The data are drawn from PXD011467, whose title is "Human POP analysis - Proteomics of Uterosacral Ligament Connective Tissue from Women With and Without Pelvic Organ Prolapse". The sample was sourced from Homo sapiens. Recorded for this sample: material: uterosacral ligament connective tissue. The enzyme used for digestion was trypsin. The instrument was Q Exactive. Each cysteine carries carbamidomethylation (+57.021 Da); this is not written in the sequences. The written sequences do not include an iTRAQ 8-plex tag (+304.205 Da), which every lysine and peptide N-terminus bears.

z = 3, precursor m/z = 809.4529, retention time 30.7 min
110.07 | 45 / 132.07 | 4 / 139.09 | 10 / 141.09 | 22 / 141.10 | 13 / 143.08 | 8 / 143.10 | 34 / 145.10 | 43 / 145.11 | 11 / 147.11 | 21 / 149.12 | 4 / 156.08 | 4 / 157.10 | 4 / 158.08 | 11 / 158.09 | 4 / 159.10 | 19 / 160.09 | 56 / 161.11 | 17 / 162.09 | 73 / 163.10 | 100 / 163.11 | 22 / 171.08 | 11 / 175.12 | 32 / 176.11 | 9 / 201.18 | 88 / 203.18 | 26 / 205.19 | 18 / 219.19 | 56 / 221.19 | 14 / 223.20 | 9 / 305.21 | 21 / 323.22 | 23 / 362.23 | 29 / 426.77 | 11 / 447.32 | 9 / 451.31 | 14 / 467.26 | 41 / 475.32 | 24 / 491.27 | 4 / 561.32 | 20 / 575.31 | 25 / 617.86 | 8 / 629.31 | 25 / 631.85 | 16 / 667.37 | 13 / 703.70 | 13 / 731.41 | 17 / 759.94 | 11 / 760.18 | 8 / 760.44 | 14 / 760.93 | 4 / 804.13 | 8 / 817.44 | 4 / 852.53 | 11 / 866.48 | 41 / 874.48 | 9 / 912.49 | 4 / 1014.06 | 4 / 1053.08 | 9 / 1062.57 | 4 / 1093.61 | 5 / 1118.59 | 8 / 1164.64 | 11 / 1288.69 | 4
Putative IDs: {"KDCHLAQVPSHTVVAR": "moderate, 80%", "something unlisted": "very low, 20%"}
Labelled peaks:
mz,ion
110.07,H immonium
158.09,y1-NH3
175.12,y1
305.21,whole tag
426.77,b2^2
575.31,b4^2
631.85,b5^2
667.37,b6^2
731.41,b7^2
852.53,b2
866.48,y8
1093.61,y10
1164.64,y11